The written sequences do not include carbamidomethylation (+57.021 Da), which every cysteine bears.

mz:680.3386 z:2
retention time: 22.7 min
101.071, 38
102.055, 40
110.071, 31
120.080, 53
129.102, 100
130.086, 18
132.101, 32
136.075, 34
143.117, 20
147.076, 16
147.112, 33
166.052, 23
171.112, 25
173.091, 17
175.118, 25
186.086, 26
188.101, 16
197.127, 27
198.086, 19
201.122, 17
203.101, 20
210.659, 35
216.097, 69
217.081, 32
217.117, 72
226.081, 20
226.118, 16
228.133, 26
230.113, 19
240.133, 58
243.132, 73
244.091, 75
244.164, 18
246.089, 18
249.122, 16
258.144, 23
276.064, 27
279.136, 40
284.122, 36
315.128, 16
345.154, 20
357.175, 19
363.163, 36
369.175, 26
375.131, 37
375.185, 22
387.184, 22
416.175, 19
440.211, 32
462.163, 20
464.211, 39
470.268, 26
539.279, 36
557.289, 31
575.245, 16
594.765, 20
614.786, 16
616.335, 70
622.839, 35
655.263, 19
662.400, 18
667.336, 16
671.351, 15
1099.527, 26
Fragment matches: 132.10 -> y1+ +L; 375.19 -> y3+ +NE; 258.14 -> b2+ +EK; 387.18 -> b3+ +E; 557.29 -> b5+ +AV; 1099.53 -> b10+; 614.79 -> b11++ +E; 243.13 -> y2-H2O+; 357.18 -> y3-H2O+; 240.13 -> b2-H2O+; 369.18 -> b3-H2O+; 440.21 -> b4-H2O+; 539.28 -> b5-H2O+; 667.34 -> b6-H2O+; 102.06 -> a1+; 315.13 -> int ANE; 416.18 -> int TANE; 101.07 -> immonium Q
Ranked matches:
1. EKEAVQQTANEL	99%
Monoisotopic mass: 1358.6678 Da
Precursor error: -3.8 ppm
Bond coverage: 6 of 11
Source protein: Rootletin-like isoform X1 (LOC116290534, A0A6P8HCS5)
Protein positions: 1257-1268
Observed mass: 1358.663 Da
Order not shown by the fragments: E1-K2, A4-V5, Q6-A9

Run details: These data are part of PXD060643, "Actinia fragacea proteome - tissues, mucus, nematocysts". Biological source: Actinia fragacea. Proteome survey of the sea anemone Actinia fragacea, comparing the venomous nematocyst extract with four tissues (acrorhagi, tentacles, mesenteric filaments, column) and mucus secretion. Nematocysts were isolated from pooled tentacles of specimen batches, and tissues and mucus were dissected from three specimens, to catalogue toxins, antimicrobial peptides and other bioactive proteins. Recorded for this sample: extract: SDT buffer protein extract, trypsin digest. Digestion enzyme: trypsin. Tandem mass spectra were obtained on Q Exactive HF by means of HCD fragmentation.